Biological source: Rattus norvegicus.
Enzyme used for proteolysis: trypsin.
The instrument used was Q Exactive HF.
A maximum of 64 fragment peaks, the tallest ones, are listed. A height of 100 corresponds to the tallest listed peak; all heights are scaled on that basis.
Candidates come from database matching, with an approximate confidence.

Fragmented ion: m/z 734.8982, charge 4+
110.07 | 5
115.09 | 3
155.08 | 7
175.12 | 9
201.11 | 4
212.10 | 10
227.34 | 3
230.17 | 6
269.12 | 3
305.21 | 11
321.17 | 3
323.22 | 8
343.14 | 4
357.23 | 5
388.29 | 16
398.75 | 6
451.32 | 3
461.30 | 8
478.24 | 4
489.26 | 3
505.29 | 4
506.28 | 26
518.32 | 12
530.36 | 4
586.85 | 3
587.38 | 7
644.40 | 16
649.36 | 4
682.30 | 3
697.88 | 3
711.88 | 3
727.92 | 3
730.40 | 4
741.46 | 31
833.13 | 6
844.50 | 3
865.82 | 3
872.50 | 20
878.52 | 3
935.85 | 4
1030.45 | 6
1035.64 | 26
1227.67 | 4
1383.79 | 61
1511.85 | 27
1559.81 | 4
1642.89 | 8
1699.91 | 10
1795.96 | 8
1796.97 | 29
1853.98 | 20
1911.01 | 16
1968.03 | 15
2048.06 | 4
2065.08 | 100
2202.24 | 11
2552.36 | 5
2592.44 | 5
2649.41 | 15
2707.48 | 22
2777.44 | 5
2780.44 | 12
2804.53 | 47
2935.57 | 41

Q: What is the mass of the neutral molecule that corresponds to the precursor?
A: That works out to 2935.564 Da: (m/z − 1.00728) × 4.

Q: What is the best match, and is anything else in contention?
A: MPGGPK[+304.2071]PGGGPGMGAPGGHPK[+304.2071]PPHR (near certain, 99%)

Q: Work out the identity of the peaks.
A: {"175.12": "y1", "506.28": "y4", "1035.64": "y6", "518.32": "y6^2", "586.85": "y7^2", "1383.79": "y10", "727.92": "y11^2", "1511.85": "y12", "1642.89": "y13", "1699.91": "y14", "1796.97": "y15", "1853.98": "y16", "1911.01": "y17", "1968.03": "y18", "2065.08": "y19", "833.13": "y20^3", "935.85": "y24^3", "343.14": "b4", "872.50": "b6", "489.26": "y4-NH3", "2048.06": "y19-NH3", "201.11": "a2", "844.50": "a6", "730.40": "p-H2O^4", "155.08": "internal PG", "212.10": "internal PGG", "269.12": "internal PGGG", "530.36": "internal PK[+304.2071]", "587.38": "internal GPK[+304.2071]", "644.40": "internal GGPK[+304.2071]", "741.46": "internal PGGPK[+304.2071]", "878.52": "internal PGGHPK[+304.2071]", "110.07": "imm(H)", "305.21": "tag ion"}

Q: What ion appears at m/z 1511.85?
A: At m/z 1511.85 the ion is y12, which denotes the last 12 residues (GAPGGHPKPPHR), charge 1+.